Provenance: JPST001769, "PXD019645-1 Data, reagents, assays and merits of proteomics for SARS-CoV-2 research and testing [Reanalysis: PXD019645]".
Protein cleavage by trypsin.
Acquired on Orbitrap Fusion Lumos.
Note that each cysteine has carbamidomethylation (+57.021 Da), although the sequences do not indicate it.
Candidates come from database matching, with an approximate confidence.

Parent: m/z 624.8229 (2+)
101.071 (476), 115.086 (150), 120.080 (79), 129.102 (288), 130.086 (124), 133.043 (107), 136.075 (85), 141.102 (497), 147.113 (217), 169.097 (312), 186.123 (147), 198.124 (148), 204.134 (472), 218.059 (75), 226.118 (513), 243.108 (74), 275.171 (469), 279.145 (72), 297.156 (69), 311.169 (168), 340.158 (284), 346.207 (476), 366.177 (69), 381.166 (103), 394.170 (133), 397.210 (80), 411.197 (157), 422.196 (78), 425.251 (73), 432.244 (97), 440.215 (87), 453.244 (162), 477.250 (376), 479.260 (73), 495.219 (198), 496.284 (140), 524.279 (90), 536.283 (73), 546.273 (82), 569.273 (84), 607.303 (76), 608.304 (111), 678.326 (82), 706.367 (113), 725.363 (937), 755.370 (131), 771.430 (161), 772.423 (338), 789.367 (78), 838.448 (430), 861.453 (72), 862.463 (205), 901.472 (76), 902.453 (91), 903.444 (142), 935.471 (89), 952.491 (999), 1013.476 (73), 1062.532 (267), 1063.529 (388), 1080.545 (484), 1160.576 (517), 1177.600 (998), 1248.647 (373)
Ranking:
1. APQNLTFMAAGK 0.99
Monoisotopic mass: 1247.6332 Da
Precursor error: -1.6 ppm
Fragment annotation: y9 at 952.49 | y11 at 1177.60 | y7 at 725.36 | y11-17 at 1160.58 | PQ internal at 226.12 | a2 at 141.10 | y10 at 1080.55 | imm Q at 101.07 | y4 at 346.21 | y2 at 204.13 | y3 at 275.17 | y8 at 838.45 | y10-17 at 1063.53 | y5 at 477.25 | b2 at 169.10 | y1-18 at 129.10 | PQN internal at 340.16 | y10-18 at 1062.53 | y1 at 147.11 | PQNL internal at 453.24 | b4 at 411.20 | PQ-28 internal at 198.12 | y2-18 at 186.12 | b8 at 903.44 | a5 at 496.28 | b4-17 at 394.17 | b7-17 at 755.37 | y1-17 at 130.09 | b6-17 at 608.30 | b5 at 524.28 | y9-17 at 935.47 | imm F at 120.08 | QN internal at 243.11 | b3-18 at 279.15 | b3 at 297.16